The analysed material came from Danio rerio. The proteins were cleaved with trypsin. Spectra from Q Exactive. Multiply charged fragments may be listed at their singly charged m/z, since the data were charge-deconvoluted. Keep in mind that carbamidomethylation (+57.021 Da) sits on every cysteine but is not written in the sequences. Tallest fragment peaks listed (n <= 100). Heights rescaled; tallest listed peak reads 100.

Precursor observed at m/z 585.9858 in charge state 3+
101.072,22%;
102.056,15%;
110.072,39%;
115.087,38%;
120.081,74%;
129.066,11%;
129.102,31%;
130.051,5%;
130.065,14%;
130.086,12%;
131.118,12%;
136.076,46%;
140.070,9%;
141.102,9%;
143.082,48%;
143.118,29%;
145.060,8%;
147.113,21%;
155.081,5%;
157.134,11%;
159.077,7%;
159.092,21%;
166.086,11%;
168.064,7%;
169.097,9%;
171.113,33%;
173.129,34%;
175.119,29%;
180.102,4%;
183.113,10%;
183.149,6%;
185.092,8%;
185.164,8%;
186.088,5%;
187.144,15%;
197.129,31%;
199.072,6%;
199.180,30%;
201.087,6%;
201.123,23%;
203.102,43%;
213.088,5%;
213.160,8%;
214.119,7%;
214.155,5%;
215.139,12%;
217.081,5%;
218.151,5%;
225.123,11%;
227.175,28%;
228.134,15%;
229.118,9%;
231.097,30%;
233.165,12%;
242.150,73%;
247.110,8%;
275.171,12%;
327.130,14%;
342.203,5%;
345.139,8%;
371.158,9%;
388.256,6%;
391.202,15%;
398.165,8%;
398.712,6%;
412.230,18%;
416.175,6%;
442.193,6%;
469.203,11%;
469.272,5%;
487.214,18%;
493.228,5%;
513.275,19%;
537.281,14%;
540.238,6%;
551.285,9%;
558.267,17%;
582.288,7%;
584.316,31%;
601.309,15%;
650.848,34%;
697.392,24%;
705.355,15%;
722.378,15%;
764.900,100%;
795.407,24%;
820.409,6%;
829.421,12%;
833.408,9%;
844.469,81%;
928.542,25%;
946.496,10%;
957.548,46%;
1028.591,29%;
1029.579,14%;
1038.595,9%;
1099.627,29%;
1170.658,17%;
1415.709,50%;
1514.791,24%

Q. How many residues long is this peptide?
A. 19 residues in total.

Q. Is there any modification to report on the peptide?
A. The answer is no.

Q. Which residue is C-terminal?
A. Lysine, i.e. K.

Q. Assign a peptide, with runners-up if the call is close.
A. AAVAGSEAAAIFLATHGAK
Confidence: 99%

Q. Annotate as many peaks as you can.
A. 147.113 = y1, 218.151 = y2, 275.171 = y3, 412.230 = y4, 513.275 = y5, 584.316 = y6, 697.392 = y7, 844.469 = y8, 957.548 = y9, 1028.591 = y10, 1099.627 = y11, 1170.658 = y12, 722.378 = y15 2+, 1514.791 = y16, 143.082 = b2, 242.150 = b3, 129.102 = y1-H2O, 130.086 = y1-NH3, 201.123 = y2-NH3, 115.087 = a2, 214.155 = a3, 214.119 = internal AAA, 228.134 = internal VAG, 345.139 = internal AGSE, 102.056 = Imm-E, 110.072 = Imm-H, 120.081 = Imm-F

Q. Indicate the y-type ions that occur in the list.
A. y1, y2, y3, y4, y5, y6, y7, y8, y9, y10, y11, y12, y15 and y16.

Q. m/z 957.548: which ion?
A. m/z 957.548, ion y9, the last 9 residues (IFLATHGAK), charge 1+.

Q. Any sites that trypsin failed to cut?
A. Zero missed sites.